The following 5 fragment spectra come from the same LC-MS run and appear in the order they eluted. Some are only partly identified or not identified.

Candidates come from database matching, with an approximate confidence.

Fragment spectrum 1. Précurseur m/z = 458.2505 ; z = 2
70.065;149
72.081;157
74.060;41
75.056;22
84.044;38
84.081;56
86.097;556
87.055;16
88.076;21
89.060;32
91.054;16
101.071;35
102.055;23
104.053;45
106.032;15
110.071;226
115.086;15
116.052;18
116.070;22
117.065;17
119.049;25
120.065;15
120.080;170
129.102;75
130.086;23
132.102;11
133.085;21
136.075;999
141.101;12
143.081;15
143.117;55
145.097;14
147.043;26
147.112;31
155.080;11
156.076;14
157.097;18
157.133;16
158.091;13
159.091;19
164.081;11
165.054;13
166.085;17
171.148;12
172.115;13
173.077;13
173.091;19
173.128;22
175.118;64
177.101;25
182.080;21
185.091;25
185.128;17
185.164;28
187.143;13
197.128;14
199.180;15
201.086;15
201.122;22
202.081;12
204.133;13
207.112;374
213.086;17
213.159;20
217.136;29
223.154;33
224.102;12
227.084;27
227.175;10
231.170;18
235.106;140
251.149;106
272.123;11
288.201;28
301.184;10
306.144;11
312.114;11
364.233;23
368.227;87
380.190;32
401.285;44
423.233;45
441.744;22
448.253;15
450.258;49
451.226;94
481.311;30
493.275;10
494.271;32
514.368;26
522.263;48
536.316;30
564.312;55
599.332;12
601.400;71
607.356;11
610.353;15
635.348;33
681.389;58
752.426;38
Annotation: 72.081 (imm(V)), 84.044 (imm(E-H2O)), 86.097 (imm(L/I)), 102.055 (imm(E)), 110.071 (imm(H)), 115.086 (int. AA-CO), 136.075 (imm(Y)), 143.081 (int. AA), 173.091 (int. AE-CO), 201.086 (int. AE), 207.112 (a2), 213.159 (y2-H2O), 223.154 (int. LH-CO), 231.170 (y2), 235.106 (b2), 251.149 (int. LH), 272.123 (int. AAE), 306.144 (b3), 364.233 (int. LHL), 368.227 (y3), 380.190 (int. ELH), 451.226 (int. AELH), 481.311 (y4), 493.275 (int. ELHL), 610.353 (y5), 681.389 (y6), 752.426 (y7)
Best match: YAAELHLV
Chance of being right: 80%
Other candidates: other [20%]

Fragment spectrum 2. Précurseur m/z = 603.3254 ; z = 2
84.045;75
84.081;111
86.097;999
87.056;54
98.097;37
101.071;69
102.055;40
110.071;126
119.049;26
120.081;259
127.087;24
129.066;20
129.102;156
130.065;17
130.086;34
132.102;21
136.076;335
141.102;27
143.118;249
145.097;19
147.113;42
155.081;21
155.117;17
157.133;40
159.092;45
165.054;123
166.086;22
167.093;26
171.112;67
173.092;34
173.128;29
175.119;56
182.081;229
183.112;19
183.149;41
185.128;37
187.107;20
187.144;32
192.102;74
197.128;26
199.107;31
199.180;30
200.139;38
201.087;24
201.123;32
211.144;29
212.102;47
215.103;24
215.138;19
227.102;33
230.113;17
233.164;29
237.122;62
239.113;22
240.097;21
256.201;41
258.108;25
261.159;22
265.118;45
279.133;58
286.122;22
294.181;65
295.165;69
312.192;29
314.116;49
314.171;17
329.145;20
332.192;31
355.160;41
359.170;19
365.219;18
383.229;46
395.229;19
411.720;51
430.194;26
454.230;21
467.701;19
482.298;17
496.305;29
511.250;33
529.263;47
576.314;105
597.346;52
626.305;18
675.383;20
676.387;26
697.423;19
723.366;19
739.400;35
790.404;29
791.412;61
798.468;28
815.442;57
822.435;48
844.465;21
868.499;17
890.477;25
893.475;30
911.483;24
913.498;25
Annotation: 84.045 (imm(E-H2O)), 86.097 (imm(L/I)), 101.071 (imm(Q)), 102.055 (imm(E)), 136.076 (imm(Y)), 143.118 (a2), 171.112 (b2), 182.081 (y1), 294.181 (int. TPL-H2O), 295.165 (y2), 312.192 (int. TPL), 329.145 (int. AEQ), 383.229 (int. PLTA), 430.194 (int. AEQT), 511.250 (b5-H2O), 529.263 (b5), 739.400 (b7), 822.435 (b8-H2O), 893.475 (b9-H2O), 911.483 (b9)
Best match: VAEQTPLTALY
Chance of being right: 85%
Other candidates: other [15%]
Precursor mass error: +1.9 ppm
Specificity: one end was not made by the enzyme

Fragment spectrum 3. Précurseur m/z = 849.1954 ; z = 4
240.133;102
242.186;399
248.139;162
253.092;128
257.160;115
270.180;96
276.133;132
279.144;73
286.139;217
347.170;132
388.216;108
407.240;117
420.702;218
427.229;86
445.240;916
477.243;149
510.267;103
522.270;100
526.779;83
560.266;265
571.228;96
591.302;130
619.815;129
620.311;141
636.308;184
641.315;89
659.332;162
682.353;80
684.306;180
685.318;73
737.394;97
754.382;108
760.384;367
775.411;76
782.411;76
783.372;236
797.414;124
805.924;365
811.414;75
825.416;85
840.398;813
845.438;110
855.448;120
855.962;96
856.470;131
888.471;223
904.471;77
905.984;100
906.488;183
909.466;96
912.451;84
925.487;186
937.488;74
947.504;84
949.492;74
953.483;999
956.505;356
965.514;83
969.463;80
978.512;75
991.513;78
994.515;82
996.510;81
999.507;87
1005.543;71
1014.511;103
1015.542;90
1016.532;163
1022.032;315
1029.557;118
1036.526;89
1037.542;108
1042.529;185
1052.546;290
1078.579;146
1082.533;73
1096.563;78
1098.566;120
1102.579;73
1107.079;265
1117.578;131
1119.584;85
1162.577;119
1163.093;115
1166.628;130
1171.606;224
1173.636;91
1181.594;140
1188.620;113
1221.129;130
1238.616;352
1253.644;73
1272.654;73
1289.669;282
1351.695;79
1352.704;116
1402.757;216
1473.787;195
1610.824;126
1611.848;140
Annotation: 257.160 (int. QK), 270.180 (int. GIV), 286.139 (int. VEG), 388.216 (y4), 407.240 (b3), 420.702 (b7²⁺), 427.229 (y5-H2O), 445.240 (y5), 477.243 (b8²⁺), 522.270 (b4), 526.779 (b9²⁺), 560.266 (y6), 571.228 (int. H(cam)DNF), 591.302 (b10²⁺), 619.815 (b11²⁺), 620.311 (b11²⁺+i), 636.308 (b5), 641.315 (y7-H2O), 659.332 (y7), 737.394 (y15²⁺), 760.384 (y8), 783.372 (b6), 797.414 (y16-NH3²⁺), 805.924 (y16²⁺), 840.398 (b7), 855.448 (y17²⁺), 888.471 (y9), 905.984 (y18²⁺), 906.488 (y18²⁺+i), 925.487 (a8), 947.504 (y19-H2O²⁺), 953.483 (b8), 956.505 (y19²⁺), 996.510 (b18²⁺), 999.507 (y10-NH3), 1016.532 (y10), 1022.032 (y20²⁺), 1052.546 (b9), 1078.579 (y21²⁺), 1098.566 (y22-NH3²⁺), 1107.079 (y22²⁺), 1117.578 (y11), 1162.577 (y23-H2O²⁺), 1163.093 (y23-NH3²⁺), 1171.606 (y23²⁺), 1181.594 (b10), 1188.620 (y12), 1221.129 (y24²⁺), 1238.616 (b11), 1253.644 (b23²⁺), 1272.654 (y13-NH3), 1289.669 (y13), 1351.695 (b12), 1352.704 (b12+i), 1402.757 (y14), 1473.787 (y15), 1610.824 (y16)
Best match: VIH(cam)DNFGIVEGLMTTVHAITATQKTVDGPSGK
Chance of being right: 35%
Other candidates: (cam)-VIHDNFGIVEGLMTTVHAITATQKTVDGPSGK [20%]; other [45%]

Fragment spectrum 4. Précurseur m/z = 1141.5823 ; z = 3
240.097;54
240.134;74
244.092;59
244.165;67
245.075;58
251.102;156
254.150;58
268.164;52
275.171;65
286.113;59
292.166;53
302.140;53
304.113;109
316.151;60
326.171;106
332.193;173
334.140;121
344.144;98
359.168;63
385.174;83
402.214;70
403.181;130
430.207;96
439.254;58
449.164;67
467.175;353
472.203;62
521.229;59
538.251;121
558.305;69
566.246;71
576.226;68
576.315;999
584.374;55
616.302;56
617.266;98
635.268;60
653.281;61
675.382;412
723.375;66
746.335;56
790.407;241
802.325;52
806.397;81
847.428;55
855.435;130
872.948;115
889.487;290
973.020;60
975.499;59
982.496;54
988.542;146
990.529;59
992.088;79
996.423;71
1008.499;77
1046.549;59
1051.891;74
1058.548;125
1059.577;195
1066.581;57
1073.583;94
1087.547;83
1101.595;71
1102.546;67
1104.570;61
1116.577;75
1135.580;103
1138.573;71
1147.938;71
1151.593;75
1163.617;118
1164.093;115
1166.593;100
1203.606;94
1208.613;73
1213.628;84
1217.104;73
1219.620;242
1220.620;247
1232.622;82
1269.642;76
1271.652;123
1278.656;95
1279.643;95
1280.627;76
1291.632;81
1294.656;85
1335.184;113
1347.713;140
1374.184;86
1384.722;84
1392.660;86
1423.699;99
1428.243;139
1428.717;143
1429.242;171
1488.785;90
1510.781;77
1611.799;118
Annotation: 240.134 (y5²⁺), 245.075 (int. DE), 251.102 (b2), 275.171 (y3), 292.166 (int. YK), 304.113 (int. STD), 316.151 (int. TDV), 332.193 (y4), 334.140 (b3-H2O), 344.144 (int. VDE), 359.168 (int. PFGG), 403.181 (int. STDV), 430.207 (int. PFGGA), 449.164 (b4-H2O), 467.175 (b4), 538.251 (a5), 566.246 (b5), 576.315 (y6), 635.268 (b6-H2O), 653.281 (b6), 675.382 (y7), 790.407 (y8), 889.487 (y9), 988.542 (y10), 996.423 (b9), 1059.577 (y11), 1163.617 (y22²⁺), 1217.104 (b22²⁺), 1219.620 (y12), 1220.620 (y12+i), 1335.184 (y25²⁺), 1347.713 (y13), 1384.722 (y26²⁺), 1428.243 (y27²⁺), 1510.781 (y14), 1611.799 (y15)
Best match: YSTDVSVDEVKALASLMTYKC(cam)AVVDVPFGGAK picked at isotope +2
Chance of being right: 90%

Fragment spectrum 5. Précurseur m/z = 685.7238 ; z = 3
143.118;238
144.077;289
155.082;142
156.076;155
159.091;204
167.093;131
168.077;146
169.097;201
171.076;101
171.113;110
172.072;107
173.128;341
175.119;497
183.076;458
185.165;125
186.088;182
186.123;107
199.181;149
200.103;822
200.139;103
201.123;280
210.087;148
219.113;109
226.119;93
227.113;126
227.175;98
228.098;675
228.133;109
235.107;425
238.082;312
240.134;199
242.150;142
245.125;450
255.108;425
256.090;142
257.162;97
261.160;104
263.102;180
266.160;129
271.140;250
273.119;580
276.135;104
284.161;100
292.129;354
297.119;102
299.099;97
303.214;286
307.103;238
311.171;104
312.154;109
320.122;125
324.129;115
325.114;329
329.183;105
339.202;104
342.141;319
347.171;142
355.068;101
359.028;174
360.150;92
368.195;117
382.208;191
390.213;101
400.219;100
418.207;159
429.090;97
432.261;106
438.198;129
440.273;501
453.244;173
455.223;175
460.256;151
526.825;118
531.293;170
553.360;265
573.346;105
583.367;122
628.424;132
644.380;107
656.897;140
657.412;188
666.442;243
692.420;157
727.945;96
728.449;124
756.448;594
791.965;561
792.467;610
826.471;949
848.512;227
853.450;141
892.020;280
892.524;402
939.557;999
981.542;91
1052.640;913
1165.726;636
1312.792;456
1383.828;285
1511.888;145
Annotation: 144.077 (a1), 172.072 (b1), 173.128 (int. SL-CO), 175.119 (y1), 199.181 (int. LL-CO), 200.103 (int. AGA), 201.123 (int. SL), 219.113 (int. AF), 227.175 (int. LL), 242.150 (int. LAG), 245.125 (a2), 255.108 (b2-H2O), 256.090 (b2-NH3), 261.160 (int. FL), 266.160 (int. HK), 271.140 (int. AGAA), 273.119 (b2), 303.214 (y2), 329.183 (int. SLAG), 342.141 (b3-H2O), 347.171 (int. GAAF), 360.150 (b3), 440.273 (y3), 455.223 (b4-H2O), 526.825 (y8²⁺), 553.360 (y4), 583.367 (y9²⁺), 656.897 (y10²⁺), 666.442 (y5), 692.420 (y11²⁺), 756.448 (y13²⁺), 791.965 (y14²⁺), 792.467 (y14²⁺+i), 826.471 (y6), 848.512 (y15²⁺), 892.020 (y16²⁺), 892.524 (y16²⁺+i), 939.557 (y7), 1052.640 (y8), 1165.726 (y9), 1312.792 (y10), 1383.828 (y11), 1511.888 (y13)
Best match: (cam)-NTSLAGAAFLLLC(cam)LLHKR
Chance of being right: 90%
Precursor mass error: +1.8 ppm

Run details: Runs compare knockout and wild-type samples across two acquisition batches. The later batch pairs liver and lung samples from individual knockout and wild-type animals; the earlier batch splits samples into H and L groups. Sample details: material: liver. enzyme=trypsin. The method of fragmentation was HCD.